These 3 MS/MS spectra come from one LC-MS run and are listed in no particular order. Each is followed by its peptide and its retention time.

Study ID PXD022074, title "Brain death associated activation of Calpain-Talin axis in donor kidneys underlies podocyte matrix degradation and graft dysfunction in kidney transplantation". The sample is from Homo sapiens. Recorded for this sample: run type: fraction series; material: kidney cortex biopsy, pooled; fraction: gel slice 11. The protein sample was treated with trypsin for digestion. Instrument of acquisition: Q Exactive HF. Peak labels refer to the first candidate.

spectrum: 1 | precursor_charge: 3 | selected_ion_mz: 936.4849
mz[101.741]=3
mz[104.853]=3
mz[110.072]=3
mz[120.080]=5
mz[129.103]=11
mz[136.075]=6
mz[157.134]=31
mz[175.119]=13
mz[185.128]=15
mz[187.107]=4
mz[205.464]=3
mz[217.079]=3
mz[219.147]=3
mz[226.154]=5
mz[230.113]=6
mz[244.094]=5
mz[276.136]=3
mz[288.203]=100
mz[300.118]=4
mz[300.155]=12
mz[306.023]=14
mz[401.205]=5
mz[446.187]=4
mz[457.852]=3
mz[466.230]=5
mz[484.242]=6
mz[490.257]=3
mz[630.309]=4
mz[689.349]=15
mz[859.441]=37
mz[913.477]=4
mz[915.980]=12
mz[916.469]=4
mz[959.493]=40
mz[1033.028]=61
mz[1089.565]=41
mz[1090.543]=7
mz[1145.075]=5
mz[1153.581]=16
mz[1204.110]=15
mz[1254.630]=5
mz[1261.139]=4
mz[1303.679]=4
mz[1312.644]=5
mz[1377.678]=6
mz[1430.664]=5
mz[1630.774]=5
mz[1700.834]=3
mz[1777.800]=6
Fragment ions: 175.12 y1 +R | 288.20 y2 +I | 1377.68 y10 | 689.35 y10^2+ | 859.44 y13^2+ +PKD | 915.98 y14^2+ +L | 959.49 y15^2+ +S | 1033.03 y16^2+ +F | 1089.57 y17^2+ +L | 1204.11 y19^2+ +TQ | 185.13 b2 +AI | 300.16 b3 +D | 401.21 b4 +T | 630.31 b6 +TQ | 1700.83 y13-NH3 | 1145.08 y18-NH3^2+ | 484.24 b5-H2O | 157.13 a2 | 226.15 int(PK) | 230.11 int(TQ) | 446.19 int(DTTQ) | 120.08 F immonium
First choice: AIDTTQLFSLPKDFWEQEVRDIR
Conf.: very high
tR = 70.9 min

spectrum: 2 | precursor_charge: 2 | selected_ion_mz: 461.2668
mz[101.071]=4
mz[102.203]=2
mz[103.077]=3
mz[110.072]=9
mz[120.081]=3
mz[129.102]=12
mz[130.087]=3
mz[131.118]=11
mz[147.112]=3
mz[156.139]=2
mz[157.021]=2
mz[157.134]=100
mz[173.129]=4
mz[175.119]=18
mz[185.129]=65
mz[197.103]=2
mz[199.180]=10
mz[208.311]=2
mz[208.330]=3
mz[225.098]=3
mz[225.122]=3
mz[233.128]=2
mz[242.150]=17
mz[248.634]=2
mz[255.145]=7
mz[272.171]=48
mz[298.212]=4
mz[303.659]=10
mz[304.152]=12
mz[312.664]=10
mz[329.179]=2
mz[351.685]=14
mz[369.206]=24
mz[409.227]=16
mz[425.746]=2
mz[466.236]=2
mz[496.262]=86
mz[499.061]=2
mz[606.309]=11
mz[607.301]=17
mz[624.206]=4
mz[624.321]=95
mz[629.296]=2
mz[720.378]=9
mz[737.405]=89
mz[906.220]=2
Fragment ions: 175.12 y1 +R | 272.17 y2 +P | 409.23 y3 +H | 496.26 y4 +S | 248.63 y4^2+ | 624.32 y5 +Q | 312.66 y5^2+ | 737.41 y6 +L | 369.21 y6^2+ | 425.75 y7^2+ +L | 185.13 b2 +AL | 298.21 b3 +L | 255.15 y2-NH3 | 606.31 y5-H2O | 303.66 y5-H2O^2+ | 304.15 y5-NH3^2+ | 720.38 y6-NH3 | 157.13 a2 | 197.10 int(SH-CO) | 225.10 int(SH) | 242.15 int(LQ) | 329.18 int(LQS) | 101.07 Q immonium | 110.07 H immonium
First choice: ALLQSHPR
Conf.: very high
tR = 23.7 min

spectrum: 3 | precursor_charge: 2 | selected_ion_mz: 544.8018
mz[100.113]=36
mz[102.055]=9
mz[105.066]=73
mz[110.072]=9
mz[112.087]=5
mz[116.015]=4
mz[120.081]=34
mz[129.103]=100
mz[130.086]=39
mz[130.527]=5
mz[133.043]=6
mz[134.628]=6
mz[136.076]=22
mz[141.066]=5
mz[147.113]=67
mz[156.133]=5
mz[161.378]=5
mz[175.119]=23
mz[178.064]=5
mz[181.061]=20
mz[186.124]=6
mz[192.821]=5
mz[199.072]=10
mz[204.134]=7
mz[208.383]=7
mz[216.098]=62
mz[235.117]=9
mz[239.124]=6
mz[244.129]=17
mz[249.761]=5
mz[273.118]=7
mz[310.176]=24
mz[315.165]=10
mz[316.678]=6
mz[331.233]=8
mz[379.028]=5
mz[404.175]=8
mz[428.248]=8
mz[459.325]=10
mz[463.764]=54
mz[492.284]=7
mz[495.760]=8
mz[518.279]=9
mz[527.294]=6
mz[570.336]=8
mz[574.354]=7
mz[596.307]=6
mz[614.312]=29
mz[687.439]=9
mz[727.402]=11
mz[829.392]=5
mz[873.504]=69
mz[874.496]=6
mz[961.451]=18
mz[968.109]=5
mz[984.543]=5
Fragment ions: 147.11 y1 +K | 331.23 y3 +AI | 459.33 y4 +K | 574.35 y5 +D | 687.44 y6 +I | 873.50 y8 +GE | 216.10 b2 +SQ | 273.12 b3 +G | 829.39 b8 | 129.10 y1-H2O | 130.09 y1-NH3 | 428.25 y8-H2O^2+ | 984.54 y9-NH3 | 492.28 y9-H2O^2+ | 199.07 b2-NH3 | 315.17 int(DKA) | 102.06 E immonium
First choice: SQGEIDKAIK
Conf.: very high
tR = 24.7 min